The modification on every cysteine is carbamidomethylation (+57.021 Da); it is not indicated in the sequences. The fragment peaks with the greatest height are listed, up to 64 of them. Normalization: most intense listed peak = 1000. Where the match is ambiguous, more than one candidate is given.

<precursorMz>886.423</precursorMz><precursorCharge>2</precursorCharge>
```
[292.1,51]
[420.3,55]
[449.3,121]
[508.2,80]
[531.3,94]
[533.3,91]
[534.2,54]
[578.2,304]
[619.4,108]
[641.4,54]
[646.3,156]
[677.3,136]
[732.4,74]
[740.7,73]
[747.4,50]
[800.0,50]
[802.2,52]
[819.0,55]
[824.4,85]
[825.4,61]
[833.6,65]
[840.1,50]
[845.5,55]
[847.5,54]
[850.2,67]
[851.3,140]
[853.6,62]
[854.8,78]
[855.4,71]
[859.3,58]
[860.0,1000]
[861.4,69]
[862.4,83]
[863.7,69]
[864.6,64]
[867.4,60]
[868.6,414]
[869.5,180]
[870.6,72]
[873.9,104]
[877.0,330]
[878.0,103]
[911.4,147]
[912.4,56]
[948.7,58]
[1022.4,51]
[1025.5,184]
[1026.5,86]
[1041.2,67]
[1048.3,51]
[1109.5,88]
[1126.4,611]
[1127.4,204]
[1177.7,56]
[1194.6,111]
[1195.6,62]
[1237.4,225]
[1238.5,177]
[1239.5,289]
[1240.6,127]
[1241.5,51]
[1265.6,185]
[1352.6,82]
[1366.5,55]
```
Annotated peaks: 292.1 is b2; 420.3 is b3; 449.3 is y3; 533.3 is b4; 578.2 is y4; 646.3 is b5; 677.3 is y5; 740.7 is y12²⁺; 747.4 is b6; 824.4 is y6; 861.4 is b7; 877.0 is prec-H2O²⁺; 911.4 is y7; 912.4 is y7+i; 1025.5 is y8; 1026.5 is y8+i; 1109.5 is y9-NH3; 1126.4 is y9; 1127.4 is y9+i; 1177.7 is b10-NH3; 1194.6 is b10; 1195.6 is b10+i; 1239.5 is y10; 1240.6 is y10+i; 1352.6 is y11
Interpretation: YQQLITNSFVECNR - near certain, 99%
Molecular formula: C76H118N22O25S; Calculated monoisotopic mass: 1770.8359 Da; Cleavages seen: 10 of 13; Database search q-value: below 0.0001; Precursor neutral mass: 1770.831 Da

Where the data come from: The biological material was derived from Magallana gigas. The study asks how hypoxia-reoxygenation stress changes mitochondrial function and the mitochondrial proteome and phosphoproteome of the hypoxia-tolerant Pacific oyster. Gill mitochondria from oysters exposed to normoxia (control), 24 h hypoxia, or hypoxia followed by 1 h reoxygenation were analysed. Total mitochondrial proteome (n=3 per condition) and phosphoprotein-enriched fractions (n=5 per condition) were measured. Conditions of this sample: material: gill mitochondria; extract: phosphoprotein-enriched mitochondrial proteins. Cleavage enzyme: trypsin. Expect fragment mass errors of up to 0.5 m/z.